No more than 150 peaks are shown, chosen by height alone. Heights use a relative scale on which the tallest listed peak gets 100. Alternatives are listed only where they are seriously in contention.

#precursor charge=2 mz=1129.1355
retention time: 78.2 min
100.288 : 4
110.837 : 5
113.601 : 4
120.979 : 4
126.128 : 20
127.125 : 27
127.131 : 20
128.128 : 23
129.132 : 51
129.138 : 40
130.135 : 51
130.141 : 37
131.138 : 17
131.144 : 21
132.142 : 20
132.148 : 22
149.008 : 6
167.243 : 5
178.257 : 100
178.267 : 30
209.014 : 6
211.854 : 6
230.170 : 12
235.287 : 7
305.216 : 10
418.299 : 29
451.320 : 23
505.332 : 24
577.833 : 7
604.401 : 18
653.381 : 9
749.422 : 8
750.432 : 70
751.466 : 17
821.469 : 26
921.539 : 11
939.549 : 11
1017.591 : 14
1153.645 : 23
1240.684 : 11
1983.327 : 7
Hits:
1. [+304.2071]-LSVFSTVDSPVAPSDK[+304.2071] (99%)
Precursor mass error: +2.9 ppm
Share of listed intensity explained: 75%
Backbone bonds with an ion: 11 of 15
Source protein: Presequence protease, mitochondrial (Pitrm1, Q8K411)
Protein positions: 956-971
Species: Mus musculus
Measured neutral mass: 2256.256 Da
Order not shown by the fragments: S5-T6, V7-D8, P10-V11, S14-D15
Fragment assignments:
ion	m/z
y4	750.432
reporter ion	130.135
reporter ion	129.132
reporter ion	129.138
reporter ion	130.141
b1	418.299
reporter ion	127.125
y5	821.469
b2	505.332
y1	451.320
reporter ion	128.128
b8	1153.645
reporter ion	132.148
reporter ion	131.144
reporter ion	132.142
reporter ion	126.128
reporter ion	127.131
b3	604.401
b4	751.466
reporter ion	131.138
y7	1017.591
b9	1240.684
b6-H2O	921.539
b6	939.549
intact tag	305.216
y3	653.381

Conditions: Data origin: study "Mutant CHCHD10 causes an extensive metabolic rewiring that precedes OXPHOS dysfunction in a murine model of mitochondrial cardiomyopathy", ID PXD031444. This sample is of Mus musculus origin. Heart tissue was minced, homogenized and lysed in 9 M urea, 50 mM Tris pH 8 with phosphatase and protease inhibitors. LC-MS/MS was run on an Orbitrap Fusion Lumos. Conditions of this sample: material: heart. The protease here was trypsin. The instrument was Orbitrap Fusion Lumos, and the fragmentation method was HCD.